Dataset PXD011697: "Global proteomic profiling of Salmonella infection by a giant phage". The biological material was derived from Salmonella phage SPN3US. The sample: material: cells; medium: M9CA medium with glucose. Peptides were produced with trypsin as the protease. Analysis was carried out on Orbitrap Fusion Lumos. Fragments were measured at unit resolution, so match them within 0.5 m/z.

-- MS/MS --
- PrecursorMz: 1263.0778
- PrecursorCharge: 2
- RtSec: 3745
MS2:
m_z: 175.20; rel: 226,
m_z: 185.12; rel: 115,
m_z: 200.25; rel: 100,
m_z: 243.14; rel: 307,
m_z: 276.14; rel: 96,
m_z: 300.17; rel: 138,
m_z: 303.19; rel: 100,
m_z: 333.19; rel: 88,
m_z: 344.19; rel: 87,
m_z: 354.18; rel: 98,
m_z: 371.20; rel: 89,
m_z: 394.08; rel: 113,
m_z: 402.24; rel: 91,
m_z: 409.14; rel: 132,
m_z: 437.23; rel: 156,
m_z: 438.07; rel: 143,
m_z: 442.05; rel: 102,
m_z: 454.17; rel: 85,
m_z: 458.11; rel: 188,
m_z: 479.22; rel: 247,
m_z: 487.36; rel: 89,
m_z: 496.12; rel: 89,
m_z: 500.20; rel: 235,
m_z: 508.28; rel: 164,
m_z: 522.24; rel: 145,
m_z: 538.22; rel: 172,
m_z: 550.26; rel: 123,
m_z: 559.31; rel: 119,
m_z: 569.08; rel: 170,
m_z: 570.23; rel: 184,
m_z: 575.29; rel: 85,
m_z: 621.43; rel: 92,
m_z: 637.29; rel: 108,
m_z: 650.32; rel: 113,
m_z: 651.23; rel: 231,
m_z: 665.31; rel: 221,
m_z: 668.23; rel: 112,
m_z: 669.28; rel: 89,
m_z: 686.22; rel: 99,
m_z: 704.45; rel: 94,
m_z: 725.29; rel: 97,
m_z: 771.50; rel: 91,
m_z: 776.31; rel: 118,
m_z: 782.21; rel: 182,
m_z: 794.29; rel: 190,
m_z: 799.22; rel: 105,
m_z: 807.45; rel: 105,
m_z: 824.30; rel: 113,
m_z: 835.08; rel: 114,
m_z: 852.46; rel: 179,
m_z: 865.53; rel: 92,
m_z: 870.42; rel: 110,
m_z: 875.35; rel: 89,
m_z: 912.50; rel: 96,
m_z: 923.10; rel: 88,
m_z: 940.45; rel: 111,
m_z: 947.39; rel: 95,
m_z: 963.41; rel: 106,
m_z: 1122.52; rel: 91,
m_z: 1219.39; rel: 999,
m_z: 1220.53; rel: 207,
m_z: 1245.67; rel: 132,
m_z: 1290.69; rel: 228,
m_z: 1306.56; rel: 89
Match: GNAQESVLALDHAPAQEEWSGC[Carbamidomethyl]R
Confidence: very high, 99%
Calculated mass: 2524.1401 Da | Mass error: +0.4 ppm | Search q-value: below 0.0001 | Residues the ladder does not order: G1-A3, S6-V7, L8-A9, L10-H12, A15-E17, S20-C22
Peak annotations: 175.20 y1 | 479.22 y4 | 665.31 y5 | 794.29 y6 | 1122.52 y9 | 1219.39 y10 | 1290.69 y11 | 243.14 b3 | 371.20 b4 | 500.20 b5 | 686.22 b7 | 870.42 b9 | 1306.56 b13 | 776.31 y6-H2O | 354.18 b4-NH3 | 570.23 b6-NH3 | 668.23 b7-H2O | 852.46 b9-H2O | 559.31 a6 | 771.50 a8 | 1220.53 y10 M+1